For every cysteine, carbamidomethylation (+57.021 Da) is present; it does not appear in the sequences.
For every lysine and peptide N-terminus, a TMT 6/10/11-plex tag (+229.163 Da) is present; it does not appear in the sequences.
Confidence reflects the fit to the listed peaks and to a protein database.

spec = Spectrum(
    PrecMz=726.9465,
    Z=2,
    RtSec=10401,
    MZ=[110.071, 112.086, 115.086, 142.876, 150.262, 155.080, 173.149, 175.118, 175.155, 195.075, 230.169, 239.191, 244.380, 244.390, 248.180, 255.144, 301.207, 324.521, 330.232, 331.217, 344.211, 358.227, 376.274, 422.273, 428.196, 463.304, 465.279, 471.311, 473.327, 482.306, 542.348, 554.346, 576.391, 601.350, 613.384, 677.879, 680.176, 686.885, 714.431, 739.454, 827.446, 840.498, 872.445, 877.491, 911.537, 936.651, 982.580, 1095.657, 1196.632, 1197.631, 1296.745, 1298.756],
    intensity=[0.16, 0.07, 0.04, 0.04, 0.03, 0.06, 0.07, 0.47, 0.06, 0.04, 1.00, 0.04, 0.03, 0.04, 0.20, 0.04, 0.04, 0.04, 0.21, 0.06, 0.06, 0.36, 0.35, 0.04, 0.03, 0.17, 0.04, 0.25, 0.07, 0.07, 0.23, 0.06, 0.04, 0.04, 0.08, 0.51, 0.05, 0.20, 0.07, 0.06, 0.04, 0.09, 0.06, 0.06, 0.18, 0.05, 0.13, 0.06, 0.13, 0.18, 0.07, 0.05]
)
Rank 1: QLAATYLSK
ID confidence: 0.99
Mods: only the fixed ones
Formula: C61[13C]8H115N13[15N]2O18
Calculated monoisotopic mass: 1451.8754 Da
Precursor error: +2.1 ppm
Species: Chlamydomonas reinhardtii
Stretches of unproven order: none
Ion assignments:
ion	m/z
cleaved tag	230.169
a1	330.232
b1	358.227
y1	376.274
y2	463.304
b2	471.311
b3	542.348
y3	576.391
b4	613.384
b5	714.431
y4	739.454
y5	840.498
b6	877.491
y6	911.537
y7	982.580
y8	1095.657

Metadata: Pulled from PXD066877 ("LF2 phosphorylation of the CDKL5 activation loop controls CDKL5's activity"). Species sampled: Chlamydomonas reinhardtii. The sample: method: TMT 6-plex, Q Exactive Plus. The protein sample was treated with trypsin for digestion. The method of fragmentation was HCD.